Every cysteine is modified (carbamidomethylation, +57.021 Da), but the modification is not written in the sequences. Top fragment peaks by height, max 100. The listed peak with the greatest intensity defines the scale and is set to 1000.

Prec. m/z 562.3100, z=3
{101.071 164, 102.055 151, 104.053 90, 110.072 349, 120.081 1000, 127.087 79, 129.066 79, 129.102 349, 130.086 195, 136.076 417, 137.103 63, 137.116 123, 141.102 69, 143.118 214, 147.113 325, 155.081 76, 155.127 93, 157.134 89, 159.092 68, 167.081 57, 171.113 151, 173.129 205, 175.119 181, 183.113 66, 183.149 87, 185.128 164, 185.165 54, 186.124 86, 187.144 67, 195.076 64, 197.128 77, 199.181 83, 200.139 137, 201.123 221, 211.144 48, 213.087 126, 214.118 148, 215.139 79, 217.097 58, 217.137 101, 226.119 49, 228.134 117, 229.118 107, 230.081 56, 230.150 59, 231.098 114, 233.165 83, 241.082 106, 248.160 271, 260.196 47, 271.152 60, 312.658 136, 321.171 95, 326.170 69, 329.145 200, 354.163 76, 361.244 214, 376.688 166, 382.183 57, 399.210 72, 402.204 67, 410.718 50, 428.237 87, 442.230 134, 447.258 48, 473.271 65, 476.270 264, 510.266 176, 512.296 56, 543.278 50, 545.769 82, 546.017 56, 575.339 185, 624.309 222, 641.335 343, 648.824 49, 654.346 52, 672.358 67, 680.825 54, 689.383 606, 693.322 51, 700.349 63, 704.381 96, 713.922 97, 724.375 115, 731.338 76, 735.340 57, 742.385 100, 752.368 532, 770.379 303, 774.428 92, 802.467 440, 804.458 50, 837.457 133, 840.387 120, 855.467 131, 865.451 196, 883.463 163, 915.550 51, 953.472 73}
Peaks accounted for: 147.11 is y1 +K | 248.16 is y2 +T | 361.24 is y3 +L | 476.27 is y4 +D | 575.34 is y5 +V | 689.38 is y6 +N | 802.47 is y7 +L | 915.55 is y8 +L | 713.92 is y12^2 | 770.38 is b6 | 883.46 is b7 +L | 129.10 is y1-H2O | 130.09 is y1-NH3 | 230.15 is y2-H2O | 672.36 is y6-NH3 | 241.08 is b2-H2O | 354.16 is b3-H2O | 510.27 is b4-H2O | 624.31 is b5-H2O | 312.66 is b5-H2O^2 | 752.37 is b6-H2O | 376.69 is b6-H2O^2 | 865.45 is b7-H2O | 102.06 is a1 | 231.10 is a2 | 742.39 is a6 | 855.47 is a7 | 329.15 is int(NVD) | 399.21 is int(RNQ) | 442.23 is int(LNVD) | 512.30 is int(LRNQ) | 101.07 is Q immonium
Candidates:
#1 EELRNQLLNVDLTK [high]
Calculated mass: 1683.9155 Da | Explained intensity: 45% | Backbone bonds with an ion: 9 of 13 | Protein match: Centrosomal protein of 83 kDa (CEP83, Q9Y592) | Position in protein: 192-205 | Taxon: Homo sapiens | Order taken from the database: L3-Q6

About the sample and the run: The biological material was derived from Homo sapiens. Proteins were subjected to digestion with trypsin. For these spectra the fragmentation method was HCD.